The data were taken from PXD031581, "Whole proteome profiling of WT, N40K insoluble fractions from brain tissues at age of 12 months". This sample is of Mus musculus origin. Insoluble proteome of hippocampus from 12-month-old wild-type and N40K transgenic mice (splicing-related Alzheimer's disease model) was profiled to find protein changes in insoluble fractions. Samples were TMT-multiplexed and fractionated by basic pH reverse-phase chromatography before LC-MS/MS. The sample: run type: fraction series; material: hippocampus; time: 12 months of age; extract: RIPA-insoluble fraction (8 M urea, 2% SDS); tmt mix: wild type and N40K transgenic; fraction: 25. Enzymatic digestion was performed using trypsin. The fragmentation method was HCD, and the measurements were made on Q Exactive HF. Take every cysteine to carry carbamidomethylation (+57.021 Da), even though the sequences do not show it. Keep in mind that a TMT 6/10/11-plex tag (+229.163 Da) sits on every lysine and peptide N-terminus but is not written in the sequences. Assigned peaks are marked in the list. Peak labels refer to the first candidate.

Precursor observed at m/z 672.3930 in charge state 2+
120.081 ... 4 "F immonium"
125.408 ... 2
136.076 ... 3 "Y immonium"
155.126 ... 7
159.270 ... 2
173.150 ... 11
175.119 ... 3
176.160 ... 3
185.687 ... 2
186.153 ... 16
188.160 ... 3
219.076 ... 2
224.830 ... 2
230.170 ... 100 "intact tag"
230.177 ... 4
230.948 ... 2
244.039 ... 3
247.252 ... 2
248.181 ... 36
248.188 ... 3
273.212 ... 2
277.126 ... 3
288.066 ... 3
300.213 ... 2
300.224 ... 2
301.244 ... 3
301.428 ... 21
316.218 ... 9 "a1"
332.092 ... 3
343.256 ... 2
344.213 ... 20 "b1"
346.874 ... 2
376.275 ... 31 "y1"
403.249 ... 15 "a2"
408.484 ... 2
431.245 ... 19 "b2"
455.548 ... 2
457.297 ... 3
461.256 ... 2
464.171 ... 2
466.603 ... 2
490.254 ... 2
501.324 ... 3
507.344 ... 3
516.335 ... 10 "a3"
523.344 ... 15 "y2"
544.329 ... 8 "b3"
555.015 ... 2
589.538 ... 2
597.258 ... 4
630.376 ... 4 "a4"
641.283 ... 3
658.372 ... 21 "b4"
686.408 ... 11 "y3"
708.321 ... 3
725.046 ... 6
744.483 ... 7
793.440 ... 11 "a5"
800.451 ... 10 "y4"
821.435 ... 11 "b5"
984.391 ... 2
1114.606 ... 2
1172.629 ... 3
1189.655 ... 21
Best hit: NSLNYFK (99%)
Precursor mass error: +4.7 ppm
Backbone bonds with an ion: 6 of 6
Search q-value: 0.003
From protein: Rho guanine nucleotide exchange factor 33 (Arhgef33, Q8BW86)
Location: 74-80
Measured neutral mass: 1342.771 Da
Order not fixed by the main ion series: none